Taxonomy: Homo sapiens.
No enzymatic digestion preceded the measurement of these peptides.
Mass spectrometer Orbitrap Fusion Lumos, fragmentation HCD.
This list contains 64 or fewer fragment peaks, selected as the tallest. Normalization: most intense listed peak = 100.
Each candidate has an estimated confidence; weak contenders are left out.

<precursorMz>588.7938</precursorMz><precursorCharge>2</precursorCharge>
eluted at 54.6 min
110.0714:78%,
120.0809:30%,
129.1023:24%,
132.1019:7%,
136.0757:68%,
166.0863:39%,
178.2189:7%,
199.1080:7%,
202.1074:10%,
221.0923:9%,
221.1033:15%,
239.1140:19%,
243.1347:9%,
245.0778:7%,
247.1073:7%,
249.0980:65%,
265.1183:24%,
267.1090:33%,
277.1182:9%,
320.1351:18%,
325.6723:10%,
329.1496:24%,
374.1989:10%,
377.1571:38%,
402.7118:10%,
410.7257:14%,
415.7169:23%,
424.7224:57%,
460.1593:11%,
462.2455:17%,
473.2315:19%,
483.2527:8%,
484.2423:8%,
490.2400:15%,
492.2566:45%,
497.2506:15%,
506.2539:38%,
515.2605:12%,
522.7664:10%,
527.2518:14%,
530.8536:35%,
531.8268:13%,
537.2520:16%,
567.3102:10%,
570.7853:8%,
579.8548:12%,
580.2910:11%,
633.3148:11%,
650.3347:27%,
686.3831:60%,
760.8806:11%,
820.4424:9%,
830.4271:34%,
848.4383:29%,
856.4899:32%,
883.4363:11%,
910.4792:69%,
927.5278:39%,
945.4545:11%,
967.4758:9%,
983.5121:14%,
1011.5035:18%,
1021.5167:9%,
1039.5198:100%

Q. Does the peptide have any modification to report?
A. Modifications to report: none.

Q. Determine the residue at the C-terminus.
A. That is phenylalanine (F).

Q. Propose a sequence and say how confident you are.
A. HENRLPTYF, 0.99

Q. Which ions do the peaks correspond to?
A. H immonium = 110.07, F immonium = 120.08, Y immonium = 136.08, y1 = 166.09, int PT = 199.11, a2 = 239.11, int TY-H2O = 247.11, b2-H2O = 249.10, int TY = 265.12, b2 = 267.11, b5++ = 325.67, y2 = 329.15, b6++ = 374.20, b7-H2O++ = 415.72, b7++ = 424.72, b8-H2O++ = 497.25, b8++ = 506.25, y4 = 527.25, b4 = 537.25, b5-NH3 = 633.31, b5 = 650.33, a7 = 820.44, b7-H2O = 830.43, b7 = 848.44, y7 = 910.48, a8 = 983.51, b8 = 1011.50, y8-H2O = 1021.52, y8 = 1039.52

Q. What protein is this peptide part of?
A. Very large A-kinase anchor protein (CRYBG3, Q68DQ2), residues 1921 to 1929.

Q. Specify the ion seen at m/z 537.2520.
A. You are looking at b4 at m/z 537.2520, which corresponds to the first 4 residues (HENR), charge 1+.